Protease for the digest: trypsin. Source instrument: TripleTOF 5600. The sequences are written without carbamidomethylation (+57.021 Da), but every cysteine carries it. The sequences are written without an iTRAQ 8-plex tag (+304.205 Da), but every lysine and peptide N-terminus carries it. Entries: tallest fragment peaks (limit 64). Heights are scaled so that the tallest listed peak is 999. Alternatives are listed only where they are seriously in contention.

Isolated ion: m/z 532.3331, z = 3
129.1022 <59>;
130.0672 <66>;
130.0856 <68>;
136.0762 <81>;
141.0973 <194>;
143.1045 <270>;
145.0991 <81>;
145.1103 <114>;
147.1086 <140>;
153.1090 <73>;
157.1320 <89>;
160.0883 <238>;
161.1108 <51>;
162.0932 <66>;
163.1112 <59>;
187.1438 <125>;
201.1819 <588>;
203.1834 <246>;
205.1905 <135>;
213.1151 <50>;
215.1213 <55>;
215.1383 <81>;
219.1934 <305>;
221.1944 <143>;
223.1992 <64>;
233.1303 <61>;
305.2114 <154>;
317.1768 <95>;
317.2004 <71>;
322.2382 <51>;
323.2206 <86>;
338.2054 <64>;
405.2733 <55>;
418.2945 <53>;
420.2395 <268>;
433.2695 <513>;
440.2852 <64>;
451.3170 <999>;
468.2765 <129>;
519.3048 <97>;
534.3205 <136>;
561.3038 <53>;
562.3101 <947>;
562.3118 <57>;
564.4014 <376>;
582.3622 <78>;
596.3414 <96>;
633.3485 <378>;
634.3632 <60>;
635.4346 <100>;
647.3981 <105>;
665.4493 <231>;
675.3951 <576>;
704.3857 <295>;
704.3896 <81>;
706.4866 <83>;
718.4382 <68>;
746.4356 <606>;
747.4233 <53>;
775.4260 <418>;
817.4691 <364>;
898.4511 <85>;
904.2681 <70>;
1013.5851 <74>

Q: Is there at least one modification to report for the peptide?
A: None.

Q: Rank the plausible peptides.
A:
* QELAALTLK (0.99)

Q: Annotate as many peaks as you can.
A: whole tag = 305.2114 | a1 = 405.2733 | b1 = 433.2695 | y1 = 451.3170 | a2 = 534.3205 | b2 = 562.3118 | y2 = 564.4014 | a3 = 647.3981 | y3 = 665.4493 | b3 = 675.3951 | a4 = 718.4382 | b4 = 746.4356 | b5 = 817.4691 | b7-H2O = 1013.5851

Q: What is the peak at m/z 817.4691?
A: That's b5 at m/z 817.4691, in other words the first 5 residues (QELAA), charge 1+.

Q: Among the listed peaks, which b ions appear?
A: b1, b2, b3, b4 and b5.

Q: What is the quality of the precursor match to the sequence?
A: We calculate m/z 532.3378, so the error is -8.8 ppm.

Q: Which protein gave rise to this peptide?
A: SUN domain-containing protein 2 (Sun2, Q8BJS4), residues 437 to 445.